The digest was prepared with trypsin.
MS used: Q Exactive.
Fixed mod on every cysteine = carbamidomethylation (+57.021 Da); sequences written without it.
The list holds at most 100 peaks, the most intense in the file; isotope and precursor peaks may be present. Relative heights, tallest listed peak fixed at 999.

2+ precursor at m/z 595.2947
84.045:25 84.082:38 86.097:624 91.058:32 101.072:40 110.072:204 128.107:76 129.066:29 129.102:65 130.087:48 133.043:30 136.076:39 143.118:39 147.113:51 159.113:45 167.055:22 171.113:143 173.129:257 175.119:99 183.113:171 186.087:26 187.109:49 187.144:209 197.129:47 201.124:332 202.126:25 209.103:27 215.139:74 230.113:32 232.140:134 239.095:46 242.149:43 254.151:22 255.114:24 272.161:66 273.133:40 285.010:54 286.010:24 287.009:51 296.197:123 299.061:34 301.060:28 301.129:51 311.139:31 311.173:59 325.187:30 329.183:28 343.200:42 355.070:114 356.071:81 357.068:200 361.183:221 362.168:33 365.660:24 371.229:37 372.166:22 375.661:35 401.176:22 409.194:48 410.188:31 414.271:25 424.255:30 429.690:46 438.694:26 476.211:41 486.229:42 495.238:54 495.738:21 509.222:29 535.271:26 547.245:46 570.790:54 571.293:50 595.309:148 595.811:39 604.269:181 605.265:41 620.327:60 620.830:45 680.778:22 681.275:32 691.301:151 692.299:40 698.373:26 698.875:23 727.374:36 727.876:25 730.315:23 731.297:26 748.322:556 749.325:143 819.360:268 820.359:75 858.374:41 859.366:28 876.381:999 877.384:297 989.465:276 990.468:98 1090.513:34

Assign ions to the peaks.
* 175.119 = y1
* 232.140 = y2
* 361.183 = y3
* 476.211 = y4
* 547.245 = y5
* 604.269 = y6
* 691.301 = y7
* 748.322 = y8
* 819.360 = y9
* 876.381 = y10
* 438.694 = y10++
* 989.465 = y11
* 495.238 = y11++
* 1090.513 = y12
* 201.124 = b2
* 371.229 = b4
* 730.315 = y8-H2O
* 731.297 = y8-NH3
* 365.660 = y8-H2O++
* 401.176 = y9-H2O++
* 858.374 = y10-H2O
* 429.690 = y10-H2O++
* 486.229 = y11-H2O++
* 183.113 = b2-H2O
* 296.197 = b3-H2O
* 424.255 = b5-H2O
* 173.129 = a2
* 101.072 = internal GA-CO
* 129.066 = internal GA
* 143.118 = internal IG-CO
* 171.113 = internal IG
* 186.087 = internal GAG
* 187.144 = internal TI-CO
* 197.129 = internal TI-H2O
* 215.139 = internal TI
* 242.149 = internal IGA
* 254.151 = internal TIG-H2O
* 272.161 = internal TIG
* 343.200 = internal TIGA
* 84.045 = Imm-E-H2O
* 86.097 = Imm-L/I
* 202.126 = b2 isotope
* 495.738 = y11++ isotope
* 692.299 = y7 isotope
* 749.325 = y8 isotope
* 820.359 = y9 isotope
* 877.384 = y10 isotope
* 990.468 = y11 isotope

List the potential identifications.
VTIGAGSGADEGR [almost certain, 99%]